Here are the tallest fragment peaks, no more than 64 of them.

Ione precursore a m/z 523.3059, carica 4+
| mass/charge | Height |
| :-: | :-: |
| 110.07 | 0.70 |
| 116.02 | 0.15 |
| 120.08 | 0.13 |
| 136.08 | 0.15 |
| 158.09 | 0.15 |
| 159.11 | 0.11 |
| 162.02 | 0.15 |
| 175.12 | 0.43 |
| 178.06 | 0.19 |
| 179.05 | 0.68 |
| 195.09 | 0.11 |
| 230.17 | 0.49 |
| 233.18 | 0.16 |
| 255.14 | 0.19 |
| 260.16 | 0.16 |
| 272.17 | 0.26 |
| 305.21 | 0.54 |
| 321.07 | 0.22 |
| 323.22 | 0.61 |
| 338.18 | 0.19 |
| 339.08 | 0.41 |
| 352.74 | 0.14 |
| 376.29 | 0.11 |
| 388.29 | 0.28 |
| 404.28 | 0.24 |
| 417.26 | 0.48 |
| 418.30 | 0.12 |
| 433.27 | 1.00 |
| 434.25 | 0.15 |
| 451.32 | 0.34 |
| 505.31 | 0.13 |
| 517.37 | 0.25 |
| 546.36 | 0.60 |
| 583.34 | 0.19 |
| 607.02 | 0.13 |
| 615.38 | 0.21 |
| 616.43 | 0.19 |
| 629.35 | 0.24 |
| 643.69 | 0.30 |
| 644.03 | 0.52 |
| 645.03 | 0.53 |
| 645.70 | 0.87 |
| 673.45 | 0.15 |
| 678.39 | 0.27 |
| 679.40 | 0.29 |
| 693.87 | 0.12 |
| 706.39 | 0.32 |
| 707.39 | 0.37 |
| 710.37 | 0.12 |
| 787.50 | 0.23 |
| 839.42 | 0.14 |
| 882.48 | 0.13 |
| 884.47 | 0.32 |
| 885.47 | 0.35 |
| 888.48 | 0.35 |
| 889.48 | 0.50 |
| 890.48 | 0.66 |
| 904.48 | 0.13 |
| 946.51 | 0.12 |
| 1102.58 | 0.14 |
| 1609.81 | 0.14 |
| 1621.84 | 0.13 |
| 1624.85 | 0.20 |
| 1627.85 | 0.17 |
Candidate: (tmtpro)-EFEK(tmtpro)DEK(tmtpro)PR
Estimated confidence: strong, 90%
Modified residues: a TMTpro tag on the N-terminus, a TMTpro tag on K4 and a TMTpro tag on K7 | Precursor error: -2.1 ppm | Cleavages seen: 6 of 8 | Protein: Peptidyl-prolyl cis-trans isomerase FKBP7 (FKBP7, Q9Y680) | Protein's organism: Homo sapiens | Measured neutral mass: 2089.194 Da | Order taken from the database: F2-E3, K4-D5
Fragment ions: 120.08 -> Imm-F, 158.09 -> y1-NH3, 175.12 -> y1, 255.14 -> y2-NH3, 272.17 -> y2, 305.21 -> intact tag, 352.74 -> y3^2, 417.26 -> y4^2, 434.25 -> b1, 607.02 -> b7^3, 629.35 -> b5^2, 693.87 -> b6^2, 710.37 -> b3

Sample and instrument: The sample analysed here came from Homo sapiens. Proteins were cut into peptides with trypsin. Fragmentation by HCD; spectra measured on Orbitrap Exploris 480.